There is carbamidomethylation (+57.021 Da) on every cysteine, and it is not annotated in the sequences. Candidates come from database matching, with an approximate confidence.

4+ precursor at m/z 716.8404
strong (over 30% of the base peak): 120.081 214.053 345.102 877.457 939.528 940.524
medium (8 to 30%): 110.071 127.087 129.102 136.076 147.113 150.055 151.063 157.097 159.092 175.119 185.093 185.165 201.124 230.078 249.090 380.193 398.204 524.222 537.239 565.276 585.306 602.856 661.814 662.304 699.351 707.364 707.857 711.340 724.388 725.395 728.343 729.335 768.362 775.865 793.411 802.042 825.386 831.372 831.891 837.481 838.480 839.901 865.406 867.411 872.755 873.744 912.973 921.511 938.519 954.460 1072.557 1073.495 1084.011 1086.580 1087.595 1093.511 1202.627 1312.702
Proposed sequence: TM(ox)LVTHMQDLQEVTQDLHYENFR, confident
Modified residues: oxidation on M2; Monoisotopic mass: 2863.3269 Da; Bond coverage: 14 of 22; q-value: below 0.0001; Neutral mass: 2863.332 Da; Order taken from the database: T1-M2, L3-V4, M7-D9, T14-Q15, D16-L17, E20-F22
Explained peaks: {"Imm-H": 110.071, "Imm-F": 120.081, "Imm-Y": 136.076, "y1": 175.119, "b2-CH4SO": 185.093, "b2": 249.090, "b9++": 537.239, "y4": 565.276, "y10++": 661.814, "b6": 699.351, "y11++": 711.340, "y5": 728.343, "y18+++": 768.362, "y12++": 775.865, "y19+++": 802.042, "y13-NH3++": 831.372, "y13++": 839.901, "y6": 865.406, "y21+++": 872.755, "b9": 1073.495, "y8": 1093.511}

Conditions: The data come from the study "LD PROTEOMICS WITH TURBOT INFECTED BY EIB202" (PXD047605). Species of origin: Scophthalmus maximus. Conditions of this sample: material: liver lipid droplets; time: 48 hours post-injection; treatment: PBS injection (control). The enzyme used for digestion was trypsin. The instrument was Q Exactive HF, and the fragmentation method was HCD.